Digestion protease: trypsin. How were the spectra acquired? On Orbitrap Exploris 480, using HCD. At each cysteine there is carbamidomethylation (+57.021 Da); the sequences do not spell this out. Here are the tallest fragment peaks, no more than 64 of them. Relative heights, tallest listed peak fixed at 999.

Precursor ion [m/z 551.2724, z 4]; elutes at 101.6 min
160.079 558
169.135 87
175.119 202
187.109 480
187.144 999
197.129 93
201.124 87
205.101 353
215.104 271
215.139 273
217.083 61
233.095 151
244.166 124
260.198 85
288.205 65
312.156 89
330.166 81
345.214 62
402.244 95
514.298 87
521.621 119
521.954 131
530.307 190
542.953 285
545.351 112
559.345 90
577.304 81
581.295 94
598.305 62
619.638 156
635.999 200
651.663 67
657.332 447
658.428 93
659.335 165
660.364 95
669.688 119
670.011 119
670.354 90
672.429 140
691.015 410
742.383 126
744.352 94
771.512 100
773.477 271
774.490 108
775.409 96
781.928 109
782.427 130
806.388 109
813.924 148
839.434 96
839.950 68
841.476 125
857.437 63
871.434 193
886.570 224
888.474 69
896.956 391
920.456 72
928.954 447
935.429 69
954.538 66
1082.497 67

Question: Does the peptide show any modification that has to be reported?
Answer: Yes. What should be reported: oxidation on M12.

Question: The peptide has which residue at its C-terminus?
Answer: Arginine (R).

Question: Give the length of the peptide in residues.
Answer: Length: 17 residues.

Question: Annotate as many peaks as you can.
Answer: 175.119 y1, 288.205 y2, 402.244 y3, 530.307 y4, 806.388 y6, 935.429 y7, 1082.497 y8, 813.924 y12^2+, 542.953 y12^3+, 871.434 y13^2+, 581.295 y13^3+, 928.954 y14^2+, 619.638 y14^3+, 657.332 y15^3+, 691.015 y16^3+, 233.095 b2, 742.383 y6-64, 781.928 y12-64^2+, 896.956 y14-64^2+, 205.101 a2, 312.156 internal TLD-18, 330.166 internal TLD, 782.427 y12-64^2+ isotope

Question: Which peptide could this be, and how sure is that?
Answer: MTLDDFRIKFEM(ox)EQNLR
Assignment confidence: almost certain

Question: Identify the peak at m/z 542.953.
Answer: m/z 542.953 is identified as y12^3+, representing the last 12 residues (FRIKFEMEQNLR), charge 3+.